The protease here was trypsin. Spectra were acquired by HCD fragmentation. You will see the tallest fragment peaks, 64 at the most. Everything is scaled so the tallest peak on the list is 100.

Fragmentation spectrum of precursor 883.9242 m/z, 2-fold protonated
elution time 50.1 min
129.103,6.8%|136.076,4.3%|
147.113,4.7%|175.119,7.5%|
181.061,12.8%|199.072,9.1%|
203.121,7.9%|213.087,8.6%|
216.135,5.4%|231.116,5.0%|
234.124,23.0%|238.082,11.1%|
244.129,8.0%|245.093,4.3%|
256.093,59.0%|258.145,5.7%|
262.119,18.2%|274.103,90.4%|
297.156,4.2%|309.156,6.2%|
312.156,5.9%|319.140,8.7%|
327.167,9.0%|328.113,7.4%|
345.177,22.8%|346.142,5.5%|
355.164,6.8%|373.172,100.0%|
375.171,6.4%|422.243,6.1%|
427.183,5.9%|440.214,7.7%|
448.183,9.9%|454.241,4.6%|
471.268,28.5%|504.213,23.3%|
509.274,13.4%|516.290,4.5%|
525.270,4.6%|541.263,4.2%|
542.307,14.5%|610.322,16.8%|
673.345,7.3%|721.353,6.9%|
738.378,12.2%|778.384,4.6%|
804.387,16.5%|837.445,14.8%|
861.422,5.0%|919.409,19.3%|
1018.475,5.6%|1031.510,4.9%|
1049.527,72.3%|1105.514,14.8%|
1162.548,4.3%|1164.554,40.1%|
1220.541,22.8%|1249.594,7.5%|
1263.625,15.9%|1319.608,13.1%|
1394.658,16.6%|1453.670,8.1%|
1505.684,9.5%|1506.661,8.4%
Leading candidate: [Acetyl]-SSGVMVDPDVQTSFQK (confidence 90%)
PTMs: acetylation on the N-terminus
Elemental formula: C75H119N19O28S
Calculated mass: 1765.8193 Da
Share of listed intensity explained: 66%
Backbone bonds with an ion: 11 of 15
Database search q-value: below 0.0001
Ion assignments:
129.103,6.8% (y1-H2O)|136.076,4.3% (n/a)|
147.113,4.7% (y1)|175.119,7.5% (n/a)|
181.061,12.8% (n/a)|199.072,9.1% (b2-H2O)|
203.121,7.9% (VM-CO internal)|213.087,8.6% (DP internal)|
216.135,5.4% (n/a)|231.116,5.0% (VM internal)|
234.124,23.0% (n/a)|238.082,11.1% (n/a)|
244.129,8.0% (SGV internal)|245.093,4.3% (n/a)|
256.093,59.0% (b3-H2O)|258.145,5.7% (y2-NH3)|
262.119,18.2% (n/a)|274.103,90.4% (b3)|
297.156,4.2% (n/a)|309.156,6.2% (n/a)|
312.156,5.9% (VDP internal)|319.140,8.7% (n/a)|
327.167,9.0% (n/a)|328.113,7.4% (DPD internal)|
345.177,22.8% (a4)|346.142,5.5% (MVD internal)|
355.164,6.8% (b4-H2O)|373.172,100.0% (b4)|
375.171,6.4% (SGVM internal)|422.243,6.1% (y3)|
427.183,5.9% (VDPD internal)|440.214,7.7% (PDVQ internal)|
448.183,9.9% (n/a)|454.241,4.6% (n/a)|
471.268,28.5% (n/a)|504.213,23.3% (b5)|
509.274,13.4% (y4)|516.290,4.5% (n/a)|
525.270,4.6% (y9²⁺)|541.263,4.2% (PDVQT internal)|
542.307,14.5% (n/a)|610.322,16.8% (y5)|
673.345,7.3% (n/a)|721.353,6.9% (y6-NH3)|
738.378,12.2% (y6)|778.384,4.6% (n/a)|
804.387,16.5% (n/a)|837.445,14.8% (y7)|
861.422,5.0% (n/a)|919.409,19.3% (n/a)|
1018.475,5.6% (n/a)|1031.510,4.9% (y9-H2O)|
1049.527,72.3% (y9)|1105.514,14.8% (n/a)|
1162.548,4.3% (n/a)|1164.554,40.1% (y10)|
1220.541,22.8% (n/a)|1249.594,7.5% (n/a)|
1263.625,15.9% (y11)|1319.608,13.1% (n/a)|
1394.658,16.6% (y12)|1453.670,8.1% (n/a)|
1505.684,9.5% (n/a)|1506.661,8.4% (n/a)